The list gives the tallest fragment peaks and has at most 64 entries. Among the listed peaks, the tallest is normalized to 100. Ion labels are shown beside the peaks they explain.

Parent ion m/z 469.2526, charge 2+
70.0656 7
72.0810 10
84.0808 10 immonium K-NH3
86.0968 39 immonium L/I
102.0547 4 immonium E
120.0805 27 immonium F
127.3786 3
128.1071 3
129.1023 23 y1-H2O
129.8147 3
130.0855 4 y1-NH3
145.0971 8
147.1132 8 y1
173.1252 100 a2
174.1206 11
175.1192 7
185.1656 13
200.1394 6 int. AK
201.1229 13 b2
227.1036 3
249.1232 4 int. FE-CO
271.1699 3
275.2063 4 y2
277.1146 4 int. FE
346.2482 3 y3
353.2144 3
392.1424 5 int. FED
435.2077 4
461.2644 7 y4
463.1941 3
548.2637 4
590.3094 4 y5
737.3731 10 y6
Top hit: SLFEDAKK (0.99)
Modifications: none; Precursor error: -1.1 ppm; Cleavages seen: 6 of 7; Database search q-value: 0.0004; From protein: ATP-dependent zinc metalloprotease FtsH (ftsH, O69076); Organism: Streptococcus pneumoniae; Neutral mass: 936.491 Da

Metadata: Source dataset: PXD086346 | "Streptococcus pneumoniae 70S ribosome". The sample comes from Streptococcus pneumoniae TIGR4. Sample conditions: strain: TIGR4; material: purified 70S ribosome; extract: in-gel trypsin digest, three gel slices. The protease used was trypsin. Analysis was carried out on Q Exactive HF.